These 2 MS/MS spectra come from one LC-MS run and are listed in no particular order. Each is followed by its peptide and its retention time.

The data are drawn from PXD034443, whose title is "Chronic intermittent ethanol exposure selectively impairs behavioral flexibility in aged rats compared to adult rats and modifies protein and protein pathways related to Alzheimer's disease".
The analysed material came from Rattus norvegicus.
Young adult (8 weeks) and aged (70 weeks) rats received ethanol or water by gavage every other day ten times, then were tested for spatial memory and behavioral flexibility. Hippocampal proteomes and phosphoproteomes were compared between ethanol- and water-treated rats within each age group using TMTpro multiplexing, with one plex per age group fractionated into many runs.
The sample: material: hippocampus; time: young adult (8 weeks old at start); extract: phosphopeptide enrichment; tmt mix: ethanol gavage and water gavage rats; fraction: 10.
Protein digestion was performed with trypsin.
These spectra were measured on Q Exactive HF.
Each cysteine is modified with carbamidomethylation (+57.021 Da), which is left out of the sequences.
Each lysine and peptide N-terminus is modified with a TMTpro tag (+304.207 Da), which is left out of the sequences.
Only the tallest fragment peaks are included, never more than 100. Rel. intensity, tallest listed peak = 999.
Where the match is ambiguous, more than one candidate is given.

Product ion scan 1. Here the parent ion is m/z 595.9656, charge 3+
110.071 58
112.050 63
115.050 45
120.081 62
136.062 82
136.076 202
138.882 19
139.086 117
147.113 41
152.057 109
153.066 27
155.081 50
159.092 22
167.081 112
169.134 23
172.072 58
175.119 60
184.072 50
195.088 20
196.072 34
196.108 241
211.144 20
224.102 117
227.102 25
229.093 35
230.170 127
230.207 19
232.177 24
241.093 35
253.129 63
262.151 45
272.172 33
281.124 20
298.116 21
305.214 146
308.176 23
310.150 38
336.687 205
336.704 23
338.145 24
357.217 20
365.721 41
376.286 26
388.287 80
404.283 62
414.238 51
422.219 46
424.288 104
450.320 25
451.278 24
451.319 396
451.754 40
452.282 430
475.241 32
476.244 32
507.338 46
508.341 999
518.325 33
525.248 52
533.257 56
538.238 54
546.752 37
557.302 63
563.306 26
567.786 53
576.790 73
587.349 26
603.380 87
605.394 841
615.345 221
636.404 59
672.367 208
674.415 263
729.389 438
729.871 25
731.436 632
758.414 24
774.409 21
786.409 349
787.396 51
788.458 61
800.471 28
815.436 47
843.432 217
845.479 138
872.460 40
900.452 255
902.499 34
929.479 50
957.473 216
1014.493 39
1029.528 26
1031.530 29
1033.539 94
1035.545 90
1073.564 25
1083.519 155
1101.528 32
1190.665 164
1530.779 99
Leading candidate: FYGGGGGGGS[Phospho]PGK - 0.99
Peak assignments: {"508.341": "y_2", "605.394": "y_3", "731.436": "y_5-H3PO4", "729.389": "b_4", "452.282": "b_1", "451.319": "y_1", "786.409": "b_5", "674.415": "y_4-H3PO4", "900.452": "b_7", "615.345": "b_2", "843.432": "b_6", "957.473": "b_8", "672.367": "b_3", "136.076": "Imm-Y", "1083.519": "b_10-H3PO4", "305.214": "whole tag", "845.479": "y_7-H3PO4", "424.288": "a_1", "120.081": "Imm-F", "788.458": "y_6-H3PO4", "172.072": "GGG internal", "929.479": "a_8", "155.081": "PG internal", "815.436": "a_6", "115.050": "GG internal", "451.754": "y_8-H3PO4²⁺", "872.460": "a_7", "1014.493": "b_9", "229.093": "GGGG internal", "902.499": "y_8-H3PO4", "587.349": "a_2", "563.306": "precursor-H3PO4³⁺", "1073.564": "y_11-H3PO4", "758.414": "a_5"}
Eluted at 71.5 min

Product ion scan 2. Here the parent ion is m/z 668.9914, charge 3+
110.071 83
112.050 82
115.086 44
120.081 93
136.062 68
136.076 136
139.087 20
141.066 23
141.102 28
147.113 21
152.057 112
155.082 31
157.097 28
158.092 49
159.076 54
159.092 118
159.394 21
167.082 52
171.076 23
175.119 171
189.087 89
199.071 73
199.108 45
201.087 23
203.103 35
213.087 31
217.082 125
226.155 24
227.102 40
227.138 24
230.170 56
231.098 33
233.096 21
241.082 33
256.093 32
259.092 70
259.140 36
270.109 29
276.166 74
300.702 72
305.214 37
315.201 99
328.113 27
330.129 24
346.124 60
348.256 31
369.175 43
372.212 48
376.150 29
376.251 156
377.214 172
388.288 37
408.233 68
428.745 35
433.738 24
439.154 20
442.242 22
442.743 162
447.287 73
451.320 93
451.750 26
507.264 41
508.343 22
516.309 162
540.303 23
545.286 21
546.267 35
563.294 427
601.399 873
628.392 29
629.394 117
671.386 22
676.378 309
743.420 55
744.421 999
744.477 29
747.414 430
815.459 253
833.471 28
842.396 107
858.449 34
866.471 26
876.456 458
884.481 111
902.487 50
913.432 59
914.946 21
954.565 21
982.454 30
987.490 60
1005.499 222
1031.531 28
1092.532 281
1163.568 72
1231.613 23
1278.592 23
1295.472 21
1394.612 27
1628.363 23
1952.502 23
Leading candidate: AAS[Phospho]LDASEEALWTTR - 0.99
Peak assignments: {"744.421": "b_5-H3PO4", "876.456": "y_7", "747.414": "y_6", "563.294": "y_4", "676.378": "y_5", "1092.532": "y_9", "815.459": "b_6-H3PO4", "1005.499": "y_8", "377.214": "y_3", "175.119": "y_1", "516.309": "b_3-H3PO4", "376.251": "b_1", "217.082": "SE internal", "159.092": "Imm-W", "629.394": "b_4-H3PO4", "842.396": "b_5", "189.087": "SE-CO internal", "276.166": "y_2", "199.071": "SE-H2O internal", "447.287": "b_2", "1163.568": "y_10", "259.092": "EE internal", "987.490": "y_8-H2O", "346.124": "SEE internal", "913.432": "b_6", "159.076": "AS internal", "902.487": "b_7-H3PO4", "158.092": "y_1-NH3", "305.214": "whole tag", "259.140": "y_2-NH3", "203.103": "TT internal", "546.267": "y_4-NH3", "858.449": "y_7-H2O", "241.082": "EE-H2O internal", "231.098": "EE-CO internal", "348.256": "a_1", "982.454": "b_7-H2O", "1031.531": "b_8-H3PO4", "328.113": "SEE-H2O internal", "330.129": "EEA internal", "141.066": "AS-H2O internal", "1231.613": "b_10-H3PO4", "201.087": "EA internal", "1278.592": "y_11", "545.286": "y_4-H2O"}
Eluted at 103.9 min